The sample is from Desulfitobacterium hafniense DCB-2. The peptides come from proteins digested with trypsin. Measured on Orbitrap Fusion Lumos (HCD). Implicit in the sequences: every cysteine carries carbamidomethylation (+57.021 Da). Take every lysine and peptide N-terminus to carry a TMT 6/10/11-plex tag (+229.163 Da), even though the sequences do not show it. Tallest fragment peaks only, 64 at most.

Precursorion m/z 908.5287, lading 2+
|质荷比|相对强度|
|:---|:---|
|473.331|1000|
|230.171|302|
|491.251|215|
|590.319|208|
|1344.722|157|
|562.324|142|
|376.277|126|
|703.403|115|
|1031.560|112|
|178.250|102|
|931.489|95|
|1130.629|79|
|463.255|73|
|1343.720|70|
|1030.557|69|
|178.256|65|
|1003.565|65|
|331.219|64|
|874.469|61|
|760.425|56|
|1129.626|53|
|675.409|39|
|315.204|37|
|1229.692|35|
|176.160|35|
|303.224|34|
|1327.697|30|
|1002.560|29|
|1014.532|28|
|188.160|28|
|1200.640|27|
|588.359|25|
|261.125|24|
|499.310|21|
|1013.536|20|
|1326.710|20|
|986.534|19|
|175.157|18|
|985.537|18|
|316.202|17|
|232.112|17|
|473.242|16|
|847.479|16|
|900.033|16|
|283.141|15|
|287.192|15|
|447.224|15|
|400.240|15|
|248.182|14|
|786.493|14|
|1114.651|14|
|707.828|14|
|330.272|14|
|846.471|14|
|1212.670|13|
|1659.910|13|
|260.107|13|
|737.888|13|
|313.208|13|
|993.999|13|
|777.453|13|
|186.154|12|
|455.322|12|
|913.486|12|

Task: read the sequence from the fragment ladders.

The precursor m/z of 908.5287 at charge 2+ translates to a neutral mass of 1815.043 Da.

y series, C-terminal residue first, counted from water plus a proton (19.018):
y1 376.277: +357.259 = K(+229.16)
y2 473.331: +97.054 = P
y3 588.359: +115.028 = D
y5 786.493: +198.134 = tentatively V + V
Delta mass, final y ion to intact peptide (MH+): 1029.56 = a stretch of undetermined residues

b series from the N-terminal end, starting value H+ (1.007):
b1 331.219: +330.212 = T with the terminal +229.16
b2 491.251: +160.032 = C(+57.02)
b3 590.319: +99.068 = V
b4 703.403: +113.084 = L/I
b5 760.425: +57.022 = G
b6 874.469: +114.044 = N
b7 931.489: +57.020 = G
b8 1030.557: +99.068 = V
b9 1129.626: +99.069 = V
b11 1343.720: +214.094 = a gap that fits D + V (order open)
From the last b ion up to MH+ less water: 454.32 = a gap that fits K(+229.16) + P (order open)

b 1129.626 plus y 588.359 differs from the neutral mass plus two protons by 99.07 = V

The peptide comes out as TCVIGNGVVVDPK, calculated mass 1815.033 Da. The ladders do not distinguish L from I.

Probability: 0.99
Assignments: 376.277: y1 | 473.331: y2 | 588.359: y3 | 786.493: y5 | 331.219: b1 | 491.251: b2 | 590.319: b3 | 703.403: b4 | 760.425: b5 | 874.469: b6 | 931.489: b7 | 1030.557: b8 | 1129.626: b9 | 1343.720: b11 | 455.322: y2-18 | 473.242: b2-18 | 913.486: b7-18 | 1013.536: b8-17 | 303.224: a1 | 463.255: a2 | 562.324: a3 | 675.409: a4 | 846.471: a6 | 1002.560: a8 | 232.112: int. CV-28 | 260.107: int. CV | 230.171: cleaved tag